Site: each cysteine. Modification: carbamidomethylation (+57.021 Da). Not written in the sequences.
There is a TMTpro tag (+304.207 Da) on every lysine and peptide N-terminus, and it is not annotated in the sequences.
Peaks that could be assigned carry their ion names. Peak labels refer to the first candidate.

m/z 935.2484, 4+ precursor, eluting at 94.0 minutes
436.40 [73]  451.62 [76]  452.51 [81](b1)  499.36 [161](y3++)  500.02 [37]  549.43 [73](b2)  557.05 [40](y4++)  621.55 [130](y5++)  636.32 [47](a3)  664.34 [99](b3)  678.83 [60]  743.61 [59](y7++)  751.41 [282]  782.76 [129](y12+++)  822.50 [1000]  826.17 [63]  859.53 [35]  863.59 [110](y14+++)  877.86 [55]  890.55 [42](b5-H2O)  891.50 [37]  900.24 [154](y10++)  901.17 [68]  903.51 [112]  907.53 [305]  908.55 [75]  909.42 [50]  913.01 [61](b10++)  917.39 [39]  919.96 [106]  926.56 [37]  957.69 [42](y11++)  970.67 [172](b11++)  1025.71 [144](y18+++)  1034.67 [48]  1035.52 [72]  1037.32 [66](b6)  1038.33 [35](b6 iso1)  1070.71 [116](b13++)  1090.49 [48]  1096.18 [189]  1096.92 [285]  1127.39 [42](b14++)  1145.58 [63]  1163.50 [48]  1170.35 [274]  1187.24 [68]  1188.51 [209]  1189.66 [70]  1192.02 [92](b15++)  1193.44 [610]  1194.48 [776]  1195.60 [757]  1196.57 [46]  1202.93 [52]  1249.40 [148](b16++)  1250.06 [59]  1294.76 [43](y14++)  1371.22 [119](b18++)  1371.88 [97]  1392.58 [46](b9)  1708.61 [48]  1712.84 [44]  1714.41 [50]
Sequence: FPDEDEILEKDEALEDEDNKK - 0.99
Modifications: only the fixed ones
Monoisotopic mass: 3736.9677 Da
Neutral mass: 3736.964 Da
Order taken from the database: E4-E6, L8-E9, E12-A13, N19-K21

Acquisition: The sample comes from Homo sapiens. Digestion protease: trypsin. Which instrument and fragmentation? Orbitrap Fusion Lumos and CID. Expect fragment mass errors of up to 0.5 m/z.